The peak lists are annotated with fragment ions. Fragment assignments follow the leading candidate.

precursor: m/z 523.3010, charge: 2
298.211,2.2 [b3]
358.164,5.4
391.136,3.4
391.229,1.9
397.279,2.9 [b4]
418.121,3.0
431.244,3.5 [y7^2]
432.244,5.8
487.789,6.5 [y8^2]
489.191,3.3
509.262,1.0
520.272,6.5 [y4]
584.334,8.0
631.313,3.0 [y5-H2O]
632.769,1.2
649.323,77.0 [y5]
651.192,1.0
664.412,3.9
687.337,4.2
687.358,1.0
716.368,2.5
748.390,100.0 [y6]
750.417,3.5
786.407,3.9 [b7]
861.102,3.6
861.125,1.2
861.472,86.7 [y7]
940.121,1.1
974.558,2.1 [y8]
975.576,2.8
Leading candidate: ALLVEEMIK
Probability correct: 99%
Runners-up: n/a
Mods: none; Theoretical neutral mass: 1044.5889 Da; Intensity explained: 84%

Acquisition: Origin (species): Nicotiana benthamiana. Recorded for this sample: material: leaf; treatment: TurboID-EYFP-p14 (bait); extract: streptavidin enrichment of biotinylated proteins; dose: 200 µM biotin; time: 40 h post-infiltration plus 6 h biotin; method: timsTOF Pro 2, DDA. Proteolytic enzyme: trypsin.